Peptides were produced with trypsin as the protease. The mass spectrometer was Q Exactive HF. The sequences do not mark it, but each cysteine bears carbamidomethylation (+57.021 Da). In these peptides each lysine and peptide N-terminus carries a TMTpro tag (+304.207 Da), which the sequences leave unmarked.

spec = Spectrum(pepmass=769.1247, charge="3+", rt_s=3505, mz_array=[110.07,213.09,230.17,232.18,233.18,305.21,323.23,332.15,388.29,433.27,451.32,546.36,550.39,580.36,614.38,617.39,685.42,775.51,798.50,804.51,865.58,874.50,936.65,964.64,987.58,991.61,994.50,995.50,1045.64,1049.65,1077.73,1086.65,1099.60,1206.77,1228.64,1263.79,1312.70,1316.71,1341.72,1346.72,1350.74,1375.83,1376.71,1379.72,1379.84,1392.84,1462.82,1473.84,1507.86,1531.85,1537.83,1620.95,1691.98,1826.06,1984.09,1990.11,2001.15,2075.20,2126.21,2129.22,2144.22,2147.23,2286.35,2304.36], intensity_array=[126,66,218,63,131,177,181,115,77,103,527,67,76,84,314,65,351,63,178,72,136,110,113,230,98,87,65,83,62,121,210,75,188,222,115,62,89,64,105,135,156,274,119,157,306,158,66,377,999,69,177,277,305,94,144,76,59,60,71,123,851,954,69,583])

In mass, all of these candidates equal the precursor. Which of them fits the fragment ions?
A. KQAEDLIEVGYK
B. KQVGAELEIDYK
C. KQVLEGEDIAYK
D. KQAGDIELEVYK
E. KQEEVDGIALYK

KQVLEGEDIAYK, listed as C.

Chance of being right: 98%
Annotated peaks: 305.21 is cleaved tag, 451.32 is y1, 614.38 is y2, 685.42 is y3, 798.50 is y4, 865.58 is b2, 936.65 is a3, 964.64 is b3, 1077.73 is b4, 1099.60 is y7, 1206.77 is b5, 1228.64 is y8, 1263.79 is b6, 1341.72 is y9, 1392.84 is b7, 1507.86 is b8, 1620.95 is b9, 1691.98 is b10
Probable second peptide in the scan: QIAQEIVK, 2+, precursor 768.98. Ions: 546.36 is b2, 550.39 is y2, 617.39 is b3, 874.50 is b5, 987.58 is b6, 991.61 is y6, 1086.65 is b7